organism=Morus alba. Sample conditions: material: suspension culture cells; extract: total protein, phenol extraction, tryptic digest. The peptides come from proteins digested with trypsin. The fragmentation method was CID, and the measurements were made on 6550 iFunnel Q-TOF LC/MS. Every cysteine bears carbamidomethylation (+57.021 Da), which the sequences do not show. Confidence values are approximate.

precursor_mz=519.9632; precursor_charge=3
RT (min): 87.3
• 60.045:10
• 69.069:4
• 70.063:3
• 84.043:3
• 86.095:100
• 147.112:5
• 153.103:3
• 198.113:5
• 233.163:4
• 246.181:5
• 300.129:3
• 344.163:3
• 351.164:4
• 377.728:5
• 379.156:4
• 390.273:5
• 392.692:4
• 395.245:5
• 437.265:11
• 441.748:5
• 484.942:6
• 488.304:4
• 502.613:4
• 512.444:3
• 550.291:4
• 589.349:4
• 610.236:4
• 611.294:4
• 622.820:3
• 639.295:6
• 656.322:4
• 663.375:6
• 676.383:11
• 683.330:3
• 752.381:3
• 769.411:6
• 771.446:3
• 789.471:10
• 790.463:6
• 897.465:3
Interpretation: ENGIELILSTEIVK
Chance of being right: 98%
Other possibilities: none close
Chemical formula: C69H120N16O24; Calculated mass: 1556.8661 Da; Explained intensity: 63%; Cleavages seen: 7 of 13; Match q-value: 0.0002; Order not fixed by the main ion series: E1-L6, E11-I12
Assigned peaks:
86.095	Imm-L/I
676.383	y6
60.045	Imm-S
789.471	y7
769.411	b7
639.295	b6-NH3
147.112	y1
395.245	y7++
246.181	y2
656.322	b6
589.349	y5
488.304	y4
752.381	b7-NH3
84.043	Imm-E-H2O
771.446	y7-H2O